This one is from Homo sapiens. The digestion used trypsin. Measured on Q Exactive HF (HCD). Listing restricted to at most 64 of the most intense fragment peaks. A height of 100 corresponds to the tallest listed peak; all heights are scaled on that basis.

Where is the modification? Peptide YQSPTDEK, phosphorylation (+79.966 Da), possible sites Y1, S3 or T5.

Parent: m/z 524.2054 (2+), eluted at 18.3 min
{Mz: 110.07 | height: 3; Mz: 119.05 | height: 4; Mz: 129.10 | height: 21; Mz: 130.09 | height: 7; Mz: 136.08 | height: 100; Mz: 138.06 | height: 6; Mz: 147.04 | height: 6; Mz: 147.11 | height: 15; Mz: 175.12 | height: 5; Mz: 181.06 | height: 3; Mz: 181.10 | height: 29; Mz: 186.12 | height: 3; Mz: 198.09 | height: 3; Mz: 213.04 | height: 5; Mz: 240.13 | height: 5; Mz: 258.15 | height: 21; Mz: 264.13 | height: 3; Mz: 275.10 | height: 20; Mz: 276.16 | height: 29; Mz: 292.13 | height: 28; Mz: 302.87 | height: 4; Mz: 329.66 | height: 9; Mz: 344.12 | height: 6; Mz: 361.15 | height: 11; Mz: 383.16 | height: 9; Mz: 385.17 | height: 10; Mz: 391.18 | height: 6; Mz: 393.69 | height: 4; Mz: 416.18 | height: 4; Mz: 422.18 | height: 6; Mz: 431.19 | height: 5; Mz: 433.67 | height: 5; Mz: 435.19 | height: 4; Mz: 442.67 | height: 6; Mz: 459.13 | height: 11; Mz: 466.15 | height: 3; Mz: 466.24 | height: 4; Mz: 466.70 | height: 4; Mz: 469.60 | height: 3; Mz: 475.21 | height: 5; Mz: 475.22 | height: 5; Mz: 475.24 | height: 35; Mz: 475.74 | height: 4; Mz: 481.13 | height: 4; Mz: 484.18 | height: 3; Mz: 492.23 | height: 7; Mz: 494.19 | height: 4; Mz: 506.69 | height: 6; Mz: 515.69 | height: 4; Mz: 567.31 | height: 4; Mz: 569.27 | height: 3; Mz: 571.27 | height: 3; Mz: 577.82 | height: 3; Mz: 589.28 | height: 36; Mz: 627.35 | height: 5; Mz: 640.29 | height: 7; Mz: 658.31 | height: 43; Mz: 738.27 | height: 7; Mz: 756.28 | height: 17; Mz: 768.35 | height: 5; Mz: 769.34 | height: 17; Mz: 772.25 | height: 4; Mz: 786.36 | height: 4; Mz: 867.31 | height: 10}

b2 at 292.13, y7^2+ at 442.67 and y6 at 756.28 can be explained by S3 but not by Y1. The modification must be on S3, not on T5, to fit b3 at 459.13, y4 at 492.23 and y5 at 589.28. The modified residue is S3: YQS[Phospho]PTDEK.

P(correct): 0.99
Labelled peaks:
  129.10 y1-18
  130.09 y1-17
  136.08 imm(Y)
  147.11 y1
  258.15 y2-18
  264.13 a2
  275.10 b2-17
  276.16 y2
  292.13 b2
  329.66 y6-98^2+
  361.15 b3-98
  391.18 y3
  393.69 y7-98^2+
  433.67 y7-18^2+
  442.67 y7^2+
  459.13 b3
  475.21 precursor-98^2+
  481.13 internal S[Phospho]PTD
  492.23 y4
  515.69 precursor-17^2+
  571.27 y5-18
  589.28 y5
  658.31 y6-98
  738.27 y6-18
  756.28 y6
  772.25 b6
  786.36 y7-98
  867.31 y7-17